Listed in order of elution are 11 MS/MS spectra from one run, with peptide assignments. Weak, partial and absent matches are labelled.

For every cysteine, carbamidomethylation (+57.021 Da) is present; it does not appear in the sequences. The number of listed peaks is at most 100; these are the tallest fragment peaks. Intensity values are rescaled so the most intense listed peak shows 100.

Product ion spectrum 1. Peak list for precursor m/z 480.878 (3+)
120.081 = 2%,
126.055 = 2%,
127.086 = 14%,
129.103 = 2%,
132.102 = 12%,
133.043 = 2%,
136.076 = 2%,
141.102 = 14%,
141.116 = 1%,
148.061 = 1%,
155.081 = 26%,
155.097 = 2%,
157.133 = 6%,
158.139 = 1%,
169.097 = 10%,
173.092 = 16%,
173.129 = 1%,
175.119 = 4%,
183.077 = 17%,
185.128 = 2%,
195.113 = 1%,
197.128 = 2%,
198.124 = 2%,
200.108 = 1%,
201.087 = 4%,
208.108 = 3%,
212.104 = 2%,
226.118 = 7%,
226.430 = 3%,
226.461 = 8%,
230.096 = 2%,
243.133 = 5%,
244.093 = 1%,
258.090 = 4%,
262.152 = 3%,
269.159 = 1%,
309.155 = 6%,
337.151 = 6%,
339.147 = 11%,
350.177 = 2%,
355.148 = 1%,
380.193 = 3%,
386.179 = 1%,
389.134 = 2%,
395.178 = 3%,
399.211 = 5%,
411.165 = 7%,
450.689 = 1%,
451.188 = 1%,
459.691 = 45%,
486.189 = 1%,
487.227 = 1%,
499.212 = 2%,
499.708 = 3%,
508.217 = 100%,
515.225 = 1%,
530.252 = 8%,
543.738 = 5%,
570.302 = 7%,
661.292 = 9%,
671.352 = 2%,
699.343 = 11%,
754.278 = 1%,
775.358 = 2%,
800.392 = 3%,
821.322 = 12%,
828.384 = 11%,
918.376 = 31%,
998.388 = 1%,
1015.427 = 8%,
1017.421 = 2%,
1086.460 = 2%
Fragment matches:
ion	m/z
y_1 +R	175.119
y_2 +S	262.152
y_3 +H	399.211
y_3^2	200.108
y_4 +M	530.252
y_5 +M	661.292
y_6 +C	821.322
y_6^2	411.165
y_7 +P	918.376
y_7^2	459.691
y_8 +P	1015.427
y_8^2	508.217
y_9 +A	1086.460
y_9^2	543.738
y_10^3 +P	395.178
b_2 +EA	201.087
y_7-H2O^2	450.689
y_8-H2O^2	499.212
y_8-NH3^2	499.708
b_2-H2O	183.077
b_4-H2O	337.151
a_2	173.092
int GP-CO	127.086
int PA-CO	141.102
int GP	155.081
int PA	169.097
int PP	195.113
int AGP	226.118
int PC-CO	230.096
int PC	258.090
int PCM	389.134
imm. C(cam)	133.043
Best match: EAGPAPPCMMHSR, probability 99%
Molecular formula: C58H93N19O18S3
Order taken from the database: E1-A2

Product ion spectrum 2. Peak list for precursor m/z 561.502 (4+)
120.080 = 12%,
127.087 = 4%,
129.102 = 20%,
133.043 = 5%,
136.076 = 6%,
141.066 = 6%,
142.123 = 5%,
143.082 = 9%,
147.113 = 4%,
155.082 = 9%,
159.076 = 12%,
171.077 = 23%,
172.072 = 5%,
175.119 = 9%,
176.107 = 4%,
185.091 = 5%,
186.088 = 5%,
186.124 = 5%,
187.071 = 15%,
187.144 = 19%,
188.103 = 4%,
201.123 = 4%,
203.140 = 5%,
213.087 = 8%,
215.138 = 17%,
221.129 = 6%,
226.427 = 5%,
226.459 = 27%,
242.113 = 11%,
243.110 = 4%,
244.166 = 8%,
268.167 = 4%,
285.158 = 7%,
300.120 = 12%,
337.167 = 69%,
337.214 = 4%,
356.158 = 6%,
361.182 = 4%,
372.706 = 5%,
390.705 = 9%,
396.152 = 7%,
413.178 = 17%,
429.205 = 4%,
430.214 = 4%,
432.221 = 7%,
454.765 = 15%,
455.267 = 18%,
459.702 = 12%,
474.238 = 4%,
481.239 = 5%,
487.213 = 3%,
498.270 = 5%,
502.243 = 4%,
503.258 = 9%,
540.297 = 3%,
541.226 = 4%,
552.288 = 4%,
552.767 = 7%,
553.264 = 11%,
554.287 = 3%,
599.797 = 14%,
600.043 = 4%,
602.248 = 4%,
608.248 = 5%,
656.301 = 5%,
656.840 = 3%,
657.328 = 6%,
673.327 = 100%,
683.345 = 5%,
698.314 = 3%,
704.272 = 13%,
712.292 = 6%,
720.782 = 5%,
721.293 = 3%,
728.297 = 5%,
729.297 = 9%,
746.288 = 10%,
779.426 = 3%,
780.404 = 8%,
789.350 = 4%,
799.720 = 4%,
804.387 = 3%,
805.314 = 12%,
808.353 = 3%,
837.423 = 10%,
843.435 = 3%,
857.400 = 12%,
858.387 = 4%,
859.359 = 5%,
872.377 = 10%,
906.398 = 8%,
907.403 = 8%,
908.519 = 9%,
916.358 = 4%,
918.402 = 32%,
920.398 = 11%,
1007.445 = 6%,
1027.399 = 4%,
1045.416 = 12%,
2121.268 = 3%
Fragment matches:
ion	m/z
y_1 +R	175.119
y_3 +GE	361.182
y_4 +A	432.221
y_5 +A	503.258
y_7 +P(ox)G	673.327
y_7^2	337.167
y_9 +GL	843.435
y_13^2	599.797
b_2 +GE	187.071
b_5 +DGK	487.213
b_6 +D	602.248
b_8 +GS	746.288
b_9 +P(ox)	859.359
b_10 +G	916.358
b_11 +E	1045.416
b_13^2 +P(ox)G	608.248
b_16^2 +ANG	729.297
b_20^2	906.398
y_7-NH3	656.301
b_8-H2O	728.297
b_11-H2O	1027.399
b_16-NH3^2	720.782
a_2	159.076
int P(ox)GA	242.113
int GAN	243.110
int NGL	285.158
int P(ox)GE	300.120
int P(ox)GAN	356.158
int P(ox)GANG	413.178
int P(ox)GEP(ox)GA	541.226
Best match: GEDGKDGSP(ox)GEP(ox)GANGLP(ox)GAAGER, probability 75%

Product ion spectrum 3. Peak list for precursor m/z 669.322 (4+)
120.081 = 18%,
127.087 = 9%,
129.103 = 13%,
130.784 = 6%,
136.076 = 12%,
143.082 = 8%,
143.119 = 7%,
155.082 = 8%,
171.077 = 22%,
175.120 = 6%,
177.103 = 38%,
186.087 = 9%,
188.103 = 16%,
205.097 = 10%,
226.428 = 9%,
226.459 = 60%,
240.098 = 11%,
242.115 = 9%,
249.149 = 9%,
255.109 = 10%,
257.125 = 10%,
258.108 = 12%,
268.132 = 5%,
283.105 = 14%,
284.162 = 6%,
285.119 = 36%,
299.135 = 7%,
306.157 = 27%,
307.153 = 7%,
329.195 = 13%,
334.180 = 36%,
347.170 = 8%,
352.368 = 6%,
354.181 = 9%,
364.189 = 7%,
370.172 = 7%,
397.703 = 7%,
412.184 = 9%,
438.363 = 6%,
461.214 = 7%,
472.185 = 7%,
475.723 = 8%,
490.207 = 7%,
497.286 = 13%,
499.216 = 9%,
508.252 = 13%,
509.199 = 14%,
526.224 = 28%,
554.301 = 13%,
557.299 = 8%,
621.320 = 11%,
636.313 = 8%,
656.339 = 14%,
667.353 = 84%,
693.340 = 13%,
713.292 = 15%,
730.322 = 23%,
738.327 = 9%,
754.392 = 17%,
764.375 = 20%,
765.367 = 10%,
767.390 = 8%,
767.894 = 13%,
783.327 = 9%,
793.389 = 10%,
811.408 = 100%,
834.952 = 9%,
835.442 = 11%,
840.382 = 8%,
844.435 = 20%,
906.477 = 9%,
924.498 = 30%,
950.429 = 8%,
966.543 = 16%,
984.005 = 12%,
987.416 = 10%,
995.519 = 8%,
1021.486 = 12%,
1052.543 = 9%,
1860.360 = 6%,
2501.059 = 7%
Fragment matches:
ion	m/z
y_1 +R	175.120
y_3 +GP	329.195
y_5 +PA	497.286
y_5^2	249.149
y_6 +G	554.301
y_7 +P(ox)	667.353
y_7^2	334.180
y_8 +S	754.392
y_9 +G	811.408
y_10 +I	924.498
y_11 +A	995.519
y_12 +G	1052.543
y_17^2	767.390
y_19^2 +PG	844.435
b_2 +GF	205.097
b_8	730.322
b_11 +P(ox)GS	987.416
y_9-H2O	793.389
y_10-H2O	906.477
b_5-NH3	472.185
b_8-NH3	713.292
a_2	177.103
int PG-CO	127.087
int P(ox)G-CO	143.082
int PG	155.082
int P(ox)G	171.077
int GQ	186.087
int P(ox)GS-H2O	240.098
int P(ox)GA	242.115
int QQ	257.125
int P(ox)GS	258.108
int P(ox)GP	268.132
int P(ox)GN	285.119
int GAP(ox)G	299.135
int PAGQ	354.181
int P(ox)GAP(ox)G	412.184
int P(ox)GAP(ox)GS	499.216
int PGPAGQ	508.252
int P(ox)GNP(ox)GA	526.224
imm. F	120.081
y_17^2+i	767.894
Best match: GFP(ox)GNP(ox)GAP(ox)GSPGPAGQQGAIGSP(ox)GPAGPR, probability 35%

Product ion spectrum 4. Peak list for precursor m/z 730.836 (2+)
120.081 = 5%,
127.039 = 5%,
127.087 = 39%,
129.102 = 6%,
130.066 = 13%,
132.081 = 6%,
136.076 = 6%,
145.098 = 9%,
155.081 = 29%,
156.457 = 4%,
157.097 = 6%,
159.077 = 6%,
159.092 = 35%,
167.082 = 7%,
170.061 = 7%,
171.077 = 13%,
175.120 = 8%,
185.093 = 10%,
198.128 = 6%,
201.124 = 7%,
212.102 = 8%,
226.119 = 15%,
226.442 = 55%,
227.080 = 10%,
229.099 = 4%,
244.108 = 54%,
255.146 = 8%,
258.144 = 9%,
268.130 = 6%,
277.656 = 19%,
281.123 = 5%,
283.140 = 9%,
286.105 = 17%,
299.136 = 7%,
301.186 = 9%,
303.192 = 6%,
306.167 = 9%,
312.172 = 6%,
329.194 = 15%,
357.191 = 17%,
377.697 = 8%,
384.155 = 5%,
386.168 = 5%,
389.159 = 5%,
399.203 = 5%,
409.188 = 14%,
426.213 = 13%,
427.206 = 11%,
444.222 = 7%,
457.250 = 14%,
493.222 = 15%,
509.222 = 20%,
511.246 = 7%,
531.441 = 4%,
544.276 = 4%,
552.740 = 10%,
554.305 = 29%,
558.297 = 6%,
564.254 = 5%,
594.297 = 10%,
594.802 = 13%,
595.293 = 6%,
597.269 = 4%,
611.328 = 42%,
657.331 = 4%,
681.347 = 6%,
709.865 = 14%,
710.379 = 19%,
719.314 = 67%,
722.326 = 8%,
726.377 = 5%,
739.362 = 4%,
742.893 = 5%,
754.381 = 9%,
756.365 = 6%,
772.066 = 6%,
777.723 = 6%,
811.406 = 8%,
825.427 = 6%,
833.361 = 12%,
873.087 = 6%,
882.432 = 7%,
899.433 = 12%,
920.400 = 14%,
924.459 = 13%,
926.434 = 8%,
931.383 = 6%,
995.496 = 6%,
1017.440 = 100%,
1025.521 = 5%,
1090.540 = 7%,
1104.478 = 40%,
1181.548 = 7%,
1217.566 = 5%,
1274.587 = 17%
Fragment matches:
ion	m/z
y_1 +R	175.120
y_4 +GCT	493.222
y_6 +PE	719.314
y_7 +N	833.361
y_8 +S	920.400
y_9 +P	1017.440
y_9^2	509.222
y_10 +S	1104.478
y_10^2	552.740
y_11 +L	1217.566
y_12 +G	1274.587
b_2 +WG	244.108
b_3 +L	357.191
b_4 +S	444.222
b_4-H2O	426.213
a_3	329.194
precursor-NH3^2	722.326
int GLS	258.144
int PSN-H2O	281.123
int PSN	299.136
int SPSN	386.168
imm. W	159.092
Best match: WGLSPSNPEGCTR, probability 99%
Molecular formula: C61H93N19O21S
Order taken from the database: P8-E9, G10-T12

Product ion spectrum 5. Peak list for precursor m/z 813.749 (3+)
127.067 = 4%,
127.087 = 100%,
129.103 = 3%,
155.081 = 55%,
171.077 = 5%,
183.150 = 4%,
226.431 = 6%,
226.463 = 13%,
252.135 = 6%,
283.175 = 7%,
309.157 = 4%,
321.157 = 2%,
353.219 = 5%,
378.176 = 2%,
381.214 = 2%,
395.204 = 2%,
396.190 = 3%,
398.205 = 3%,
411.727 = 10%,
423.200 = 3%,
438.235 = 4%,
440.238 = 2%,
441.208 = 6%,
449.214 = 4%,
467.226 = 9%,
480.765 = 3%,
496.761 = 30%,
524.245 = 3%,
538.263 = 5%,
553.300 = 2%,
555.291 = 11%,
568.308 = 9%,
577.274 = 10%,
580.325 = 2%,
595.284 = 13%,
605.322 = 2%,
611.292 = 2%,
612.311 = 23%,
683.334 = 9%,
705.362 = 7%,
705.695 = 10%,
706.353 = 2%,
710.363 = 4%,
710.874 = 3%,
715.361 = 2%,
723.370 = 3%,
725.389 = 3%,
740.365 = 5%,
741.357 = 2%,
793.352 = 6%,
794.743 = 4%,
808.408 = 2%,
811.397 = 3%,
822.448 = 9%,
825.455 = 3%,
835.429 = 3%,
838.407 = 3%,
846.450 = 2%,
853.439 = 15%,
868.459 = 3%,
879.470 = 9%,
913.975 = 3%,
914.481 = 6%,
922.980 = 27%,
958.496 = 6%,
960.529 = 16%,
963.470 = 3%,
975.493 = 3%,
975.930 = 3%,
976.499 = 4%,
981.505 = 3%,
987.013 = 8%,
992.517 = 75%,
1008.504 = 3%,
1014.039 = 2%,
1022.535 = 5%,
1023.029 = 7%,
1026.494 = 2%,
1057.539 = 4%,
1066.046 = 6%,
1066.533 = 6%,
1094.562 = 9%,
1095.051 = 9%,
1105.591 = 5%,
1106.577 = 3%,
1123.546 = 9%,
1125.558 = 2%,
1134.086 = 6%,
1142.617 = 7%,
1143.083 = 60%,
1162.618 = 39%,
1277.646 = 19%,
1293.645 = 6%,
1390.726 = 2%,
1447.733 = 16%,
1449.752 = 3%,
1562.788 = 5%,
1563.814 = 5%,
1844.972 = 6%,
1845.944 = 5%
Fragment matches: none
Best match: no reliable match

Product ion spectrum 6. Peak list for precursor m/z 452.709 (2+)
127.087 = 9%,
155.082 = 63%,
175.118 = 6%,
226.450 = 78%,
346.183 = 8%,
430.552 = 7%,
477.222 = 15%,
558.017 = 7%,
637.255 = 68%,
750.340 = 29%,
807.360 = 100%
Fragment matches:
ion	m/z
y_1 +R	175.118
y_3 +NG	346.183
y_4 +M	477.222
y_5 +C	637.255
y_6 +I	750.340
y_7 +G	807.360
b_2 +PG	155.082
a_2	127.087
Best match: PGICMNGR, probability 99%
Molecular formula: C35H61N13O11S2
Order taken from the database: N6-G7

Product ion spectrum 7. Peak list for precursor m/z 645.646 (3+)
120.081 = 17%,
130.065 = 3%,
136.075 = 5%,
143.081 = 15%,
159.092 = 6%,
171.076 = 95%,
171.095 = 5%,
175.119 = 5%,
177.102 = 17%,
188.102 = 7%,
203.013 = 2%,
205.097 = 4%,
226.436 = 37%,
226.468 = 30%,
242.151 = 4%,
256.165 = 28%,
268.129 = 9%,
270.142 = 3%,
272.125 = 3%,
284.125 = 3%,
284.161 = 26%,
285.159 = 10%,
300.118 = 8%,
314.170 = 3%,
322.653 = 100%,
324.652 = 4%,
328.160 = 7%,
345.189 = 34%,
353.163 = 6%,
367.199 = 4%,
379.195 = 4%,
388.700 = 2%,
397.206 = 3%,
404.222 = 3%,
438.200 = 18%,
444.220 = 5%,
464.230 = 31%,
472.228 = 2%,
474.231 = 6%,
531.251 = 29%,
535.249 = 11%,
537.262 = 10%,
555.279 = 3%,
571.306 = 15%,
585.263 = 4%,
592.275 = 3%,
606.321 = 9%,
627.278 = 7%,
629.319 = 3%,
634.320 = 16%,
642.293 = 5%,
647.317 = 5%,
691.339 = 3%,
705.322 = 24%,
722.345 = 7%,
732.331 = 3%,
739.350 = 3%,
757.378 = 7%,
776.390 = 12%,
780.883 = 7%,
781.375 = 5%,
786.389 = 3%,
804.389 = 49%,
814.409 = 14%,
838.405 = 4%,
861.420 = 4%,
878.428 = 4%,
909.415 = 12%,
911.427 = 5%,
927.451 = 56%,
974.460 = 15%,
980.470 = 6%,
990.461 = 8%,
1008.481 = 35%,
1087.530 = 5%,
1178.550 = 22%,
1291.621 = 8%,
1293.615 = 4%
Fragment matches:
ion	m/z
y_1 +R	175.119
y_3 +P(ox)G	345.189
y_4 +E	474.231
y_5 +G	531.251
y_6^2 +P(ox)	322.653
y_7 +L	757.378
y_7^2	379.195
y_8 +G	814.409
y_9 +P(ox)	927.451
y_9^2	464.230
y_13^2	647.317
y_16^2 +PP(ox)G	780.883
b_2 +GF	205.097
b_5 +P(ox)GP	472.228
b_6 +P(ox)	585.263
b_7 +G	642.293
b_8 +P	739.350
b_10 +P(ox)G	909.415
b_11 +V	1008.481
b_13 +P(ox)G	1178.550
b_14 +L	1291.621
y_3-NH3	328.160
y_6-NH3	627.278
b_11-H2O	990.461
a_2	177.102
int P(ox)G-CO	143.081
int P(ox)G	171.076
int P(ox)GP	268.129
int P(ox)GL	284.161
int P(ox)GE	300.118
int PP(ox)GV	367.199
int P(ox)GLP(ox)	397.206
int P(ox)GPP(ox)G	438.200
int P(ox)GPP(ox)GP	535.249
imm. F	120.081
Best match: GFP(ox)GPP(ox)GPP(ox)GVP(ox)GLP(ox)GEP(ox)GR, probability 65%

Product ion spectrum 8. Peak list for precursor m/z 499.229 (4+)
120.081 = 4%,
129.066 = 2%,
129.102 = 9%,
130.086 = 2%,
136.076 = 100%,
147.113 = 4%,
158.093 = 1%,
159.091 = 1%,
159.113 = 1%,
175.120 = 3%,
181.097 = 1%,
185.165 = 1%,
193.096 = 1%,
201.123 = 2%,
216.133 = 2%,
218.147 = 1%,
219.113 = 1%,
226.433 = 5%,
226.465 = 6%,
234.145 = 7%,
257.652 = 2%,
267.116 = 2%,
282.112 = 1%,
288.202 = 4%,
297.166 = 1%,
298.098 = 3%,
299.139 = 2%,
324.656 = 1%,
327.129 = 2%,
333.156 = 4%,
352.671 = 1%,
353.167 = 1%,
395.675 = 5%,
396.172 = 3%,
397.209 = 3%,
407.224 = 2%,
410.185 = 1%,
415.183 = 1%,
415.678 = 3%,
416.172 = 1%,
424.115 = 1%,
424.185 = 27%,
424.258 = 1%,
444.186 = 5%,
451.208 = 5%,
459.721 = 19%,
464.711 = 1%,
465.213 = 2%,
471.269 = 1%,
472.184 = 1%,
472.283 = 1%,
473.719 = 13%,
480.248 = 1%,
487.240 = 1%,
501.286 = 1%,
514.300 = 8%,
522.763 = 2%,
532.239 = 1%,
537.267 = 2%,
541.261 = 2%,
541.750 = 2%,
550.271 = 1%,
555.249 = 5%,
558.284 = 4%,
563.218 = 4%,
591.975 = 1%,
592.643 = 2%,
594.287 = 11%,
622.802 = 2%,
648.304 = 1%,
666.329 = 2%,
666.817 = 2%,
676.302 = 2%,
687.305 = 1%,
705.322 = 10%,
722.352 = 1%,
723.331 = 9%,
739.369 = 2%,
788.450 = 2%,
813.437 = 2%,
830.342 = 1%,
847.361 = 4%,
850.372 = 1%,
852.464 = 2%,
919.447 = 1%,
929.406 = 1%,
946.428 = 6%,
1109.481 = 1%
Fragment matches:
ion	m/z
y_1 +K	147.113
y_2 +S	234.145
y_3 +Y	397.209
y_4 +T(-h2o)	480.248
y_5 +G	537.267
y_6 +G	594.287
y_7 +Q	722.352
b_2 +CH	298.098
b_5 +AGH	563.218
b_5^2	282.112
b_6 +L	676.302
b_7^2 +N	395.675
b_8 +G	847.361
b_8^2	424.185
b_9 +V	946.428
b_9^2	473.719
b_10 +Y	1109.481
b_10^2	555.249
y_1-H2O	129.102
y_1-NH3	130.086
y_2-H2O	216.133
y_7-NH3	705.322
y_7-H2O^2	352.671
y_7-NH3^2	353.167
b_8-NH3	830.342
b_8-H2O^2	415.183
b_8-NH3^2	415.678
b_9-NH3	929.406
b_9-H2O^2	464.711
b_9-NH3^2	465.213
a_6	648.304
int AG	129.066
imm. Y	136.076
Best match: CHAGHLNGVYYQGGT(-h2o)YSK, probability 90%
Molecular formula: C88H124N26O26S
Order taken from the database: C1-H2, A3-H5

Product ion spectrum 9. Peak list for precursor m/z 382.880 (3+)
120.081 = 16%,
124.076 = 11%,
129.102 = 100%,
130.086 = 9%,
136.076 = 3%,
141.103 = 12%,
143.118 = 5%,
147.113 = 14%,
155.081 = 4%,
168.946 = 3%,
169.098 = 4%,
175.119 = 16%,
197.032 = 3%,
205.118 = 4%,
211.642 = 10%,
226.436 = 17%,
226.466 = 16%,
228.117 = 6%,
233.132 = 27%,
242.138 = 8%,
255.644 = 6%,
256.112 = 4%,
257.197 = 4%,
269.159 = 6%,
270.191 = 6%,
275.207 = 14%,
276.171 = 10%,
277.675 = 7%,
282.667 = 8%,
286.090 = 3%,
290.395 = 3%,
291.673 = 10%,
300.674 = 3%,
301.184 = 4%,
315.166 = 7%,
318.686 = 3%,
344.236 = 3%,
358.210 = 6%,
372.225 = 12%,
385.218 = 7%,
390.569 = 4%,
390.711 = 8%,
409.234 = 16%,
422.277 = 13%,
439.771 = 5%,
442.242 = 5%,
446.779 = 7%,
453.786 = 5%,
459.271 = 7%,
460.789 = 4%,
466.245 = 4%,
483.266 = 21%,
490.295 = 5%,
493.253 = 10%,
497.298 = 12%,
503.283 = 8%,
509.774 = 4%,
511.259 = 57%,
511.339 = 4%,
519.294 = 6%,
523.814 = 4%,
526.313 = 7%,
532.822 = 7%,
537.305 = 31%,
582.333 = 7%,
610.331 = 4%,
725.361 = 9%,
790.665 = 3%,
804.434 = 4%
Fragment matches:
ion	m/z
y_1 +K	147.113
y_2 +K	275.207
y_3 +F	422.277
y_3^2	211.642
y_4 +D	537.305
y_4^2	269.159
y_5^2 +V	318.686
b_2 +RL	270.191
b_3 +D	385.218
b_4 +G	442.242
b_5 +S(-h2o)	511.259
b_6 +V	610.331
b_7 +D	725.361
y_1-H2O	129.102
y_1-NH3	130.086
y_2-H2O	257.197
y_4-H2O	519.294
b_5-H2O	493.253
a_5	483.266
a_6	582.333
imm. F	120.081
Best match: RLDGS(-h2o)VDFKK, probability 90%
Molecular formula: C51H83N15O15
Order taken from the database: R1-L2

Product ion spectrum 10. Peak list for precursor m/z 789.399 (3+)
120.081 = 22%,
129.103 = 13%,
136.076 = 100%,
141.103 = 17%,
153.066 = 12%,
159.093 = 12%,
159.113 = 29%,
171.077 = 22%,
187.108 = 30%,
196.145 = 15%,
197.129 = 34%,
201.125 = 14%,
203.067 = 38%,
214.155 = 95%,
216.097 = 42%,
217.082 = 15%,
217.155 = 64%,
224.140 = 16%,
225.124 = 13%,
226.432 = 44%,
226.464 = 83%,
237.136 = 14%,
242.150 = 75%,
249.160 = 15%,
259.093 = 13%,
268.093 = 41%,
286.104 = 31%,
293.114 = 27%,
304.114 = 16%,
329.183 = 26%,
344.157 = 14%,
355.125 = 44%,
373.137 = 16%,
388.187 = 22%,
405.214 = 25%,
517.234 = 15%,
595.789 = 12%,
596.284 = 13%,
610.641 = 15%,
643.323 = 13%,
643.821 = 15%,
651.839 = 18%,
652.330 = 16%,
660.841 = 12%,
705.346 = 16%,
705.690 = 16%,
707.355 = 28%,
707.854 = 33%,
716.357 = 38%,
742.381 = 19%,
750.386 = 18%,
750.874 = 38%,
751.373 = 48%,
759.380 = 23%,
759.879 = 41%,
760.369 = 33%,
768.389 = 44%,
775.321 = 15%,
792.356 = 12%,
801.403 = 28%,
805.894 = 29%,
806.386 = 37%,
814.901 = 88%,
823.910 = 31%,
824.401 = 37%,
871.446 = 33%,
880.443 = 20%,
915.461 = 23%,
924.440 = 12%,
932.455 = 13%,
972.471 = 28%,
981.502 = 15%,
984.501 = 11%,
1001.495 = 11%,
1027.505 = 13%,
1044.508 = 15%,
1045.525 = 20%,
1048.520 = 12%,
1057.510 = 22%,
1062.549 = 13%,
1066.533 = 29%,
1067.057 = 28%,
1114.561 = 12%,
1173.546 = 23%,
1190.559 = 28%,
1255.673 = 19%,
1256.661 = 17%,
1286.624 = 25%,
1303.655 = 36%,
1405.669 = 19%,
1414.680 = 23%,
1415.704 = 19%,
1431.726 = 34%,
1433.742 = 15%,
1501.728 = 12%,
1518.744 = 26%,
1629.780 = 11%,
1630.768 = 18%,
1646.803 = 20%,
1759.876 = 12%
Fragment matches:
ion	m/z
y_2 +VV	217.155
y_17^2	981.502
b_2 +QL	242.150
b_3 +Y	405.214
b_6 +EEE	792.356
b_9 +IRE	1190.559
b_9^2	595.789
b_10 +L	1303.655
b_10^2	652.330
b_11 +Q	1431.726
b_11^2	716.357
b_12 +S	1518.744
b_12^2	759.879
b_13 +Q	1646.803
b_13^2	823.910
b_14 +I	1759.876
b_14^2	880.443
y_10-H2O	1045.525
b_2-H2O	224.140
b_2-NH3	225.124
b_3-NH3	388.187
b_4-NH3	517.234
b_6-NH3	775.321
b_8-NH3	1044.508
b_9-NH3	1173.546
b_10-NH3	1286.624
b_10-H2O^2	643.323
b_10-NH3^2	643.821
b_11-NH3	1414.680
b_11-H2O^2	707.355
b_11-NH3^2	707.854
b_12-NH3	1501.728
b_12-H2O^2	750.874
b_12-NH3^2	751.373
b_13-NH3	1629.780
b_13-H2O^2	814.901
b_14-H2O^2	871.446
b_15-NH3^2	915.461
b_16-H2O^2	972.471
a_2	214.155
int SV-CO	159.113
int SV	187.108
int IS	201.125
int SD	203.067
int QS	216.097
int DT	217.082
int EE	259.093
int SDT-H2O	286.104
int YE	293.114
int SDT	304.114
int LQS	329.183
int QSQ	344.157
imm. Y	136.076
Best match: QLYEEEIRELQSQISDTSVV, probability 99%
Molecular formula: C101H164N26O39
Order taken from the database: Q1-L2, I7-E9, S15-S18

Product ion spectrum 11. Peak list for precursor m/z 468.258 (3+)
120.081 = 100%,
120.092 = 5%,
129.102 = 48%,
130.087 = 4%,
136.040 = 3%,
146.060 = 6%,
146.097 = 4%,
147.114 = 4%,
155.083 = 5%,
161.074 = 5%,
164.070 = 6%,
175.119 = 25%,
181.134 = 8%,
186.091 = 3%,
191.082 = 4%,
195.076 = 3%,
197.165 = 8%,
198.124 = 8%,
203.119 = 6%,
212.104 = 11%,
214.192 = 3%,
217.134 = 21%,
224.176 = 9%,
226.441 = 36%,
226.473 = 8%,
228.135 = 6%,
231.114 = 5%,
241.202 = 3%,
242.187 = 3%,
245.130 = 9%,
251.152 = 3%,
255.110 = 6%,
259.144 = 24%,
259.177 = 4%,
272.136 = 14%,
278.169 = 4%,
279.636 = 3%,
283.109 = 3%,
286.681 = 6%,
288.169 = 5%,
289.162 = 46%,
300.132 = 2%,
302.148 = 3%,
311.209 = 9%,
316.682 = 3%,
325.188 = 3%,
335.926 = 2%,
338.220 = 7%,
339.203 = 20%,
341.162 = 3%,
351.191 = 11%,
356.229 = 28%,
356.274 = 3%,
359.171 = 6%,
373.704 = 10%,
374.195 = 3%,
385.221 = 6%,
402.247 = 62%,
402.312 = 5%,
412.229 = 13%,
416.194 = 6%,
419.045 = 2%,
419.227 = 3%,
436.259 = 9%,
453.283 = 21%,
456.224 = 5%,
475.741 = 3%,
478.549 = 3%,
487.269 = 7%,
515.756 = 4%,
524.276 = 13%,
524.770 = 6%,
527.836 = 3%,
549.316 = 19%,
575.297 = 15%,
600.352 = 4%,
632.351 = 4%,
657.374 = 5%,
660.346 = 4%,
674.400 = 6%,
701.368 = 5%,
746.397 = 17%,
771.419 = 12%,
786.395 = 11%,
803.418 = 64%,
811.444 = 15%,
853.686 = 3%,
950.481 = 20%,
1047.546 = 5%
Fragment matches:
ion	m/z
y_1 +R	175.119
y_2 +N	289.162
y_3 +L	402.247
y_4 +F	549.316
y_5 +T(-h2o)	632.351
y_5^2	316.682
y_6 +N	746.397
y_6^2	373.704
y_7 +G	803.418
y_8 +F	950.481
y_8^2	475.741
y_9 +P	1047.546
y_9^2	524.276
b_2 +KL	242.187
b_3 +N	356.229
b_4 +P	453.283
b_5 +F	600.352
b_6 +G	657.374
b_7 +N	771.419
y_2-NH3	272.136
y_3-NH3	385.221
y_7-NH3	786.395
y_9-NH3^2	515.756
b_2-H2O	224.176
b_3-H2O	338.220
b_3-NH3	339.203
b_4-NH3	436.259
a_2	214.192
int T(-h2o)F-CO	203.119
int NP	212.104
int PF-CO	217.134
int LN	228.135
int T(-h2o)F	231.114
int PF	245.130
int GNT(-h2o)	255.110
int LNP	325.188
int NPF	359.171
int NPFG	416.194
imm. F	120.081
Best match: KLNPFGNT(-h2o)FLNR, probability 90%
Molecular formula: C65H99N19O16
Order taken from the database: K1-L2

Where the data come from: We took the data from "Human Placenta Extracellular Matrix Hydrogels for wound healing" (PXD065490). The sample originates from Homo sapiens. Sample conditions: material: decellularized placental extracellular matrix. The peptides come from proteins digested with trypsin. The instrument used was Orbitrap Exploris 480.